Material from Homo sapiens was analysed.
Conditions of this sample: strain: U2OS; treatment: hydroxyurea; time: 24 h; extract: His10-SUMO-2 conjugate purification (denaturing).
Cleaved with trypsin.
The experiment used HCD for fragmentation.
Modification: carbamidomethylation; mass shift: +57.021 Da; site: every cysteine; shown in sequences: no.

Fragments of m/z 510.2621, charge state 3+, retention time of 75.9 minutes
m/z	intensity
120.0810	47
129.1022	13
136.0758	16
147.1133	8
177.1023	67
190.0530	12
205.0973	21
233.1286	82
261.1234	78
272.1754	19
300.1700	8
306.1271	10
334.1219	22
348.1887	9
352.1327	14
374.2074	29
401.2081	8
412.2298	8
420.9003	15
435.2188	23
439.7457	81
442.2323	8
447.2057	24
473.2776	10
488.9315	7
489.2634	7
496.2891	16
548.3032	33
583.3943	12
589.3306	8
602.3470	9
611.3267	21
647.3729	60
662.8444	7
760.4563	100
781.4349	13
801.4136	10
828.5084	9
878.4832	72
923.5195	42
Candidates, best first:
  GFM[Oxidation]WLPGLAQHQK: 0.99
Modified residues: oxidation on M3
Formula: C71H105N19O17S
Matched intensity: 44%
Bond coverage: 8 of 12
Neutral mass: 1527.764 Da
Order not shown by the fragments: G1-F2, G7-L8, A9-Q10, H11-Q12
Peak assignments:
y8++	439.7457
y8	878.4832
a2	177.1023
Imm-F	120.0810
M[Oxidation]WL internal	447.2057
b3-H2O	334.1219
b2	205.0973
y5	611.3267
y9++	496.2891
b3	352.1327
y7	781.4349
y1-H2O	129.1022
y3	412.2298
y1	147.1133
y10++	589.3306
y11+++	442.2323
parent-CH4SO+++ M+1	489.2634
parent-CH4SO+++	488.9315
y11++	662.8444